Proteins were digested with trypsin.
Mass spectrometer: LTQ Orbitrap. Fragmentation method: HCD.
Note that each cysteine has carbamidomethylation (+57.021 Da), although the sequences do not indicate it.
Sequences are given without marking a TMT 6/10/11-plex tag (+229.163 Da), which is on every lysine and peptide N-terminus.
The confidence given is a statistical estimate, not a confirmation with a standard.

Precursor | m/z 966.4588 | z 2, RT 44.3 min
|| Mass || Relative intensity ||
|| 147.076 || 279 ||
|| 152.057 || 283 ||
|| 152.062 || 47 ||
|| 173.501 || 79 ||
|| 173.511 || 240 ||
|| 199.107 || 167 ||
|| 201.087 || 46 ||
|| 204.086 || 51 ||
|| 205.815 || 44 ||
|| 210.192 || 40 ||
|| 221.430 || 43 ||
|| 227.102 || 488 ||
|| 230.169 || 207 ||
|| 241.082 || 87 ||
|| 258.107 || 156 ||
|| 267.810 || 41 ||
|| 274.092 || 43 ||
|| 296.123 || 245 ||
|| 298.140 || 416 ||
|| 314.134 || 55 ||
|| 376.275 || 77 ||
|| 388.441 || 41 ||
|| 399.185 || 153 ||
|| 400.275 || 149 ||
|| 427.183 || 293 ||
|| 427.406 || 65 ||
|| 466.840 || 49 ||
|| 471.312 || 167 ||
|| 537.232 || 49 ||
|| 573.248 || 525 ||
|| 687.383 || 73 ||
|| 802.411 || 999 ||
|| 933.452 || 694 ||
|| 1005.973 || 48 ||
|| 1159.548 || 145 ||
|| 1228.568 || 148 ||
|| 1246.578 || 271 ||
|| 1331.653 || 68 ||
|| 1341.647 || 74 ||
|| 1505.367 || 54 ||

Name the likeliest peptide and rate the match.
1. AVASEDMPESLPEAEQ, confident

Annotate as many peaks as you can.
- y1, 147.08
- int. PE-CO, 199.11
- int. EA, 201.09
- int. PE, 227.10
- whole tag, 230.17
- y2-H2O, 258.11
- int. PES-H2O, 296.12
- int. PEA, 298.14
- int. PES, 314.13
- b2, 400.28
- int. PEAE, 427.18
- b3, 471.31
- y5, 573.25
- b5, 687.38
- b6, 802.41
- b7, 933.45
- b9, 1159.55
- b10-H2O, 1228.57
- b10, 1246.58
- b11-H2O, 1341.65

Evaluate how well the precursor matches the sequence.
The m/z should be 966.4589 in theory, so the error is -0.1 ppm.

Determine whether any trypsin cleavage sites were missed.
It has none.

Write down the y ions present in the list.
y1 and y5.

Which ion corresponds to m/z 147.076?
The ion y1 gives the peak at m/z 147.076; it corresponds to the last residue (Q), charge 1+.